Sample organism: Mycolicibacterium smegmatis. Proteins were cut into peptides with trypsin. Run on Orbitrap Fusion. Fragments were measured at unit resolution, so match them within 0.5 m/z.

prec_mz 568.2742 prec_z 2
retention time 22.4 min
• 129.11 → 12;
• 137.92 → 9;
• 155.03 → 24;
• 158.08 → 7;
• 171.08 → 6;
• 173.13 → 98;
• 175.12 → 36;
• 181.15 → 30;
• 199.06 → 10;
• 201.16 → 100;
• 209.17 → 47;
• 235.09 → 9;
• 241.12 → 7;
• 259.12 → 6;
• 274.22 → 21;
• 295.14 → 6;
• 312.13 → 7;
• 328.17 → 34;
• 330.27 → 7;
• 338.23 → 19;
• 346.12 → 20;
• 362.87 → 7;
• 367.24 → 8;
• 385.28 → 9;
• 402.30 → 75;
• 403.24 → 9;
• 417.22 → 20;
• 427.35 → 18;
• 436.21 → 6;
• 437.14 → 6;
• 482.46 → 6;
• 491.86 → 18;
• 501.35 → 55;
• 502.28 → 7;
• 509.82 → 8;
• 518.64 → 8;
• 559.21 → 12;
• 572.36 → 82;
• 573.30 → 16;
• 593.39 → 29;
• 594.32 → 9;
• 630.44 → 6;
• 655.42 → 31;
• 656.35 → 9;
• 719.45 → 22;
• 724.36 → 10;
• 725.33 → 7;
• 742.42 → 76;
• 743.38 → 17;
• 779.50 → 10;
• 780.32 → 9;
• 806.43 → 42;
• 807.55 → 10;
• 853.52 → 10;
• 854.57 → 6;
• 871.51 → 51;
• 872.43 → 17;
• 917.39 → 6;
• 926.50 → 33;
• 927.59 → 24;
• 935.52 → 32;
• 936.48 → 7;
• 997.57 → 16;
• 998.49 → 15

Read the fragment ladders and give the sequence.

The 2+ precursor ion, m/z 568.2742, has neutral mass 1134.534 Da.

y fragments, read from the C-terminus, starting with one water and one proton (19.018):
y1 175.12: +156.10 = R
y2 274.22: +99.10 = V
y3 402.30: +128.08 = K/Q
y4 501.35: +99.05 = V
y5 572.36: +71.01 = A
y6 719.45: +147.09 = a gap consistent with F, or M(+15.99)
y7 806.43: +86.98 = S
y8 935.52: +129.09 = E
Gap between the last y ion and the whole peptide (MH+): 200.02 = possibly A + E, or L/I + S, or T + V

We read the b series from the N-terminus, starting from a proton (1.007):
b2 201.16: +200.15 = possibly A + E, or L/I + S, or T + V
b3 330.27: +129.11 = E
b4 417.22: +86.95 = S

From these steps alone: {200.15}ES{147.09}AV(K/Q)VR.

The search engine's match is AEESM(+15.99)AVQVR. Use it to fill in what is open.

AE accounts for the 200.15 gap (calc. 200.080).
M(+15.99) accounts for the 147.09 gap (calc. 147.035).
Total: 1134.534 Da calculated, 1134.534 Da from the precursor.

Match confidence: secure
Identified fragments:
mz,ion
201.16,b2+
173.13,a2+
572.36,y5+
402.30,y3+
501.35,y4+
806.43,y7+
175.12,y1+
935.52,y8+
719.45,y6+
274.22,y2+
417.22,b4+
573.30,y5+ isotope
559.21,precursor-H2O++
807.55,y7+ isotope
385.28,y3-NH3+
403.24,y3+ isotope
936.48,y8+ isotope
158.08,y1-NH3+
312.13,b3-H2O+
502.28,y4+ isotope
330.27,b3+
917.39,y8-H2O+